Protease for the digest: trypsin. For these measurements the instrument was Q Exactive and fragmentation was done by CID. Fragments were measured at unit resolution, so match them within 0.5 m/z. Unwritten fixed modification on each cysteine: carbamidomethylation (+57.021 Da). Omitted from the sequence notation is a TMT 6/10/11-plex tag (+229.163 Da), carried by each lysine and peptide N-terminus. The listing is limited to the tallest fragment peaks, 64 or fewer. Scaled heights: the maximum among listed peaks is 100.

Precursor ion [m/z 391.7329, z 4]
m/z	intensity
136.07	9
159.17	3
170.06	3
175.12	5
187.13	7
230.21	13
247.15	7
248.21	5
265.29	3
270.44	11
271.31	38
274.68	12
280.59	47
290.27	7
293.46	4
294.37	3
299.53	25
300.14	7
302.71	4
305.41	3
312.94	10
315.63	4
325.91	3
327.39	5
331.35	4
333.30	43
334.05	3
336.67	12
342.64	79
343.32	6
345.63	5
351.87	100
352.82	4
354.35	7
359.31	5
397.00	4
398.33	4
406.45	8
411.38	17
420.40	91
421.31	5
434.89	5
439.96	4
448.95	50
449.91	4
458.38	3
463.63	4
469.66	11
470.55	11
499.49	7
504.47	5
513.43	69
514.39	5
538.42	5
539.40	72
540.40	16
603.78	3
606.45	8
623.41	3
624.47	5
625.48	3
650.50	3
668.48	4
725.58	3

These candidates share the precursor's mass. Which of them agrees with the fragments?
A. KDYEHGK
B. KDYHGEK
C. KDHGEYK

Option C: KDHGEYK.

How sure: 98%
Labelled peaks:
y(2): 539.40
y(2)^2+: 270.44
y(3): 668.48
b(2)^2+: 351.87
b(3)^2+: 420.40
b(4)^2+: 448.95
b(4)^3+: 299.53
b(5)^2+: 513.43
b(5)^3+: 342.64
imm. Y: 136.07
y(2) isotope: 540.40